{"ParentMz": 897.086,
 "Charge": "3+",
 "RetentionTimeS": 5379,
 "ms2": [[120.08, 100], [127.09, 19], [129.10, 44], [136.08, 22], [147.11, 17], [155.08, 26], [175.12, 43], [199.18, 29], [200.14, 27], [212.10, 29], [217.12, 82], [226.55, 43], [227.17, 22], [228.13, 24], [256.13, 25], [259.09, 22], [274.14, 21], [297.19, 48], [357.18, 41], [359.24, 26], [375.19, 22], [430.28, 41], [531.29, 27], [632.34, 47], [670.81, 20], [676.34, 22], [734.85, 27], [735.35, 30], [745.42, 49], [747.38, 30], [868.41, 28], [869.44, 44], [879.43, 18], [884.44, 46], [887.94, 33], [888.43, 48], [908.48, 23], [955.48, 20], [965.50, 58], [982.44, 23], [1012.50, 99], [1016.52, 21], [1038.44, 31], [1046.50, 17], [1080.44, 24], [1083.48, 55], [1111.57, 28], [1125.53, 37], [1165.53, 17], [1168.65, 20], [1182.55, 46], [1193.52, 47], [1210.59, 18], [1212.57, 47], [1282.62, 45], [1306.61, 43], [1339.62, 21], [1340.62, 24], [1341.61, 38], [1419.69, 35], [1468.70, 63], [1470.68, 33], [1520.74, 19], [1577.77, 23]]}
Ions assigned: 120.08: immonium F, 129.10: y1-H2O, 147.11: y1, 982.44: y8, 1038.44: b9, 1083.48: y9, 1165.53: y10-NH3, 1182.55: y10
Sequence: ESSKENFSEIENIVTNFNQMSNK
Match probability: 0.90
Alternative assignments: none close
Formula: C113H177N31O43S; Explained intensity: 15%; Bonds covered: 5 of 22; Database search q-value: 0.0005; From protein: Methyl-accepting chemotaxis protein (Ferpe_1479, H9UDF5); Organism: Fervidobacterium pennivorans; Neutral mass: 2688.236 Da; Termini: one end was not made by the enzyme

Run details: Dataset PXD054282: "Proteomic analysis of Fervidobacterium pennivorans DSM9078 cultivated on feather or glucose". Sample organism: Fervidobacterium pennivorans DSM 9078. The sample: strain: DSM 9078; genome: CP003260. Peptides were generated by digestion with trypsin. The instrument was Orbitrap Exploris 480.